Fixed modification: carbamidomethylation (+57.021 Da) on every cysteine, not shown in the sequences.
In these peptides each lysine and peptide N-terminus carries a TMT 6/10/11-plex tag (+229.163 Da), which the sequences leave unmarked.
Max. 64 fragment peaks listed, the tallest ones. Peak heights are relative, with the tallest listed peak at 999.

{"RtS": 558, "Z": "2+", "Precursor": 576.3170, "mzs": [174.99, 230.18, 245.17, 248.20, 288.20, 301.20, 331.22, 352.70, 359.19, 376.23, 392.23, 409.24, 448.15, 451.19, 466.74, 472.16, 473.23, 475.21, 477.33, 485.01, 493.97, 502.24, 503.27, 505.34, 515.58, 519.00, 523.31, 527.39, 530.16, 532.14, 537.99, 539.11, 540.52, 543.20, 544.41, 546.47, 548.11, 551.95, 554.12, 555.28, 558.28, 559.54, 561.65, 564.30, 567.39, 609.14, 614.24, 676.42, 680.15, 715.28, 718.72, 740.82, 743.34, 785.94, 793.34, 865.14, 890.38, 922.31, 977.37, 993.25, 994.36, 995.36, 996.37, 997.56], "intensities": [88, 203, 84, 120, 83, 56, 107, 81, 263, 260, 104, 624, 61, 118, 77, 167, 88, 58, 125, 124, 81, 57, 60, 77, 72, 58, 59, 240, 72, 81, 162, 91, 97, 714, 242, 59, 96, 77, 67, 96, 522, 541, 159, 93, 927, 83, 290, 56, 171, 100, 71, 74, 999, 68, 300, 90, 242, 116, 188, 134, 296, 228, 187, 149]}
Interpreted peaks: 174.99 y1, 409.24 y3, 609.14 y5, 680.15 y6, 793.34 y7, 359.19 b1, 472.16 b2, 543.20 b3, 614.24 b4, 743.34 b5, 890.38 b6, 977.37 b7, 715.28 a5, 567.39 precursor-H2O^2
Matches:
  ELAAEFSR	firm, 99%
Mods: only the fixed ones; Molecular formula: C48[13C]4H83N12[15N]O16; Monoisotopic mass: 1150.6185 Da; Precursor error: +0.8 ppm; Intensity explained: 45%; Backbone bonds with an ion: 7 of 7; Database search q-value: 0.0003; Source protein: Receptor tyrosine-protein kinase erbB-4 (ERBB4, Q15303); Order not fixed by the main ion series: none

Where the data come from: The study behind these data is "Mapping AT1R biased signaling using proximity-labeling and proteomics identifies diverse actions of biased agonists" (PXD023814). The sample originates from Homo sapiens. Cleavage enzyme: trypsin. MS2 fragmentation method: CID. Expect fragment mass errors of up to 0.5 m/z.